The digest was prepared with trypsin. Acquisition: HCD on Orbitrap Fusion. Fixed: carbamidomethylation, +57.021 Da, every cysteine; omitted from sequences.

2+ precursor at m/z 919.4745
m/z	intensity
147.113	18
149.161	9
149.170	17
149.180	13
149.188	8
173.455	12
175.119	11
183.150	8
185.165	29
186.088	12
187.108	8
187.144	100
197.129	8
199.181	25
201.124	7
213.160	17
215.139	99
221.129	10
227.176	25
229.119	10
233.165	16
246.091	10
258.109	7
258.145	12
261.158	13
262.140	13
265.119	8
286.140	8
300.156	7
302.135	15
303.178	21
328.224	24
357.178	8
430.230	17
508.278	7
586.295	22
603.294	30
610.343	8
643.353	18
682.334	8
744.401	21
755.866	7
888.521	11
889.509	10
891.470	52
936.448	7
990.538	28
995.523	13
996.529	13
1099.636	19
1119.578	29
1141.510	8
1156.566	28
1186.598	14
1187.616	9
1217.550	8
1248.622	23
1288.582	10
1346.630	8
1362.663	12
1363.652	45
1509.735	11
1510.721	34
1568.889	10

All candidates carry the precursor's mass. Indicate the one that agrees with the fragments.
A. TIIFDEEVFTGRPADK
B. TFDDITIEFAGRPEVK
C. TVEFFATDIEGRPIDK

A: TIIFDEEVFTGRPADK. Matched b and y ion counts: 15 for A, 1 for B and 3 for C.

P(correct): 99%
Ion assignments: 187.144 -> a2, 215.139 -> b2, 891.470 -> y8, 1363.652 -> y12, 1510.721 -> y13, 1119.578 -> y10, 990.538 -> y9, 227.176 -> internal II, 199.181 -> internal II-CO, 328.224 -> b3, 1248.622 -> y11, 744.401 -> y7, 147.113 -> y1, 643.353 -> y6, 430.230 -> y4, 233.165 -> internal IF-CO, 262.140 -> y2, 261.158 -> internal IF, 229.119 -> internal EV, 197.129 -> b2-H2O, 682.334 -> y12++, 1346.630 -> y12-NH3, 755.866 -> y13++, 201.124 -> internal EV-CO